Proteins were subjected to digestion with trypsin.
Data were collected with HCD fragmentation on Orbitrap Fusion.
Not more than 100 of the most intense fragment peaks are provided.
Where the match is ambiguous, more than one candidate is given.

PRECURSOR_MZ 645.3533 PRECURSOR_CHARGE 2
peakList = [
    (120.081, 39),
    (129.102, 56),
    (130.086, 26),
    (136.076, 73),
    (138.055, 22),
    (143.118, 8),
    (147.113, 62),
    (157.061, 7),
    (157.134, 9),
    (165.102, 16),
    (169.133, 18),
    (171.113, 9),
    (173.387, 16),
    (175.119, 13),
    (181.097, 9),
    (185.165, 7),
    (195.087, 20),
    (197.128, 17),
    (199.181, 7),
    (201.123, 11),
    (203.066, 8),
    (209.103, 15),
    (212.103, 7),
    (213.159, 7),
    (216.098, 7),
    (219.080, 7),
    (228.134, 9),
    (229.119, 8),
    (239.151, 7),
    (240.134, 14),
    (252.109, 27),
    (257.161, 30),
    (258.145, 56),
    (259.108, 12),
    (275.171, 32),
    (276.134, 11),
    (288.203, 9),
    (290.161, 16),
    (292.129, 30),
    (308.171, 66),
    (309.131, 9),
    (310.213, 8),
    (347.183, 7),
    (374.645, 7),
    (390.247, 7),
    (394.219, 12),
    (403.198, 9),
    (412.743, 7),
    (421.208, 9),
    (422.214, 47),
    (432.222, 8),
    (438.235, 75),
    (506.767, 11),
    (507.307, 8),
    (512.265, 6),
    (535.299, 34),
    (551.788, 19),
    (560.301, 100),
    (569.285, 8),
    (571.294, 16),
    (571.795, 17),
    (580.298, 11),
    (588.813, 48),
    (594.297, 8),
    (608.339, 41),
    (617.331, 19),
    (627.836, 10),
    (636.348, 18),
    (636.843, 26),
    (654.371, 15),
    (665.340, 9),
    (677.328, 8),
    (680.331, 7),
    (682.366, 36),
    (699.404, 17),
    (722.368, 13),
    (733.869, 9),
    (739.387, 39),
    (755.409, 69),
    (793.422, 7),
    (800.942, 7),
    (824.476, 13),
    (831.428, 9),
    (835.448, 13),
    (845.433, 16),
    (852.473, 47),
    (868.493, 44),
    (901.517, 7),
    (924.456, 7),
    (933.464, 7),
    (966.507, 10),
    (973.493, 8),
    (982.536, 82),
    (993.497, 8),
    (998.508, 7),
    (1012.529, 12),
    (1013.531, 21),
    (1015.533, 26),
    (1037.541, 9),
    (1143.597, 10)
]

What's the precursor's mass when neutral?
The m/z less the proton mass (1.00728), all multiplied by 2, is 1288.692 Da.

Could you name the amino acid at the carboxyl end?
It is lysine (K).

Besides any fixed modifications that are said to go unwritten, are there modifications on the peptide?
None.

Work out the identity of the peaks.
120.081 (imm F), 129.102 (y1-18), 130.086 (y1-17), 136.076 (imm Y), 143.118 (a2), 147.113 (y1), 171.113 (b2), 195.087 (internal GH), 228.134 (internal NL), 252.109 (internal HN), 257.161 (y2-18), 258.145 (y2-17), 275.171 (y2), 290.161 (b3-18), 292.129 (internal YQ), 308.171 (b3), 309.131 (internal GHN), 394.219 (a4), 421.208 (y3-17), 422.214 (b4), 432.222 (internal NLFG), 438.235 (y3), 507.307 (a5), 512.265 (internal HNLF), 535.299 (b5), 551.788 (y9-17^2+), 560.301 (y9^2+), 580.298 (y10-17^2+), 588.813 (y10^2+), 608.339 (y5), 636.348 (parent-18^2+), 636.843 (parent-17^2+), 654.371 (a6), 665.340 (b6-17), 682.366 (b6), 722.368 (b7-17), 739.387 (b7), 755.409 (y6), 824.476 (a8), 835.448 (b8-17), 852.473 (b8), 868.493 (y7), 982.536 (y8), 998.508 (b9-17), 1015.533 (b9), 1143.597 (b10)

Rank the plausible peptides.
LGHNLFGIYQK
Confidence: 99%

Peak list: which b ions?
b2, b3, b4, b5, b6, b7, b8, b9 and b10.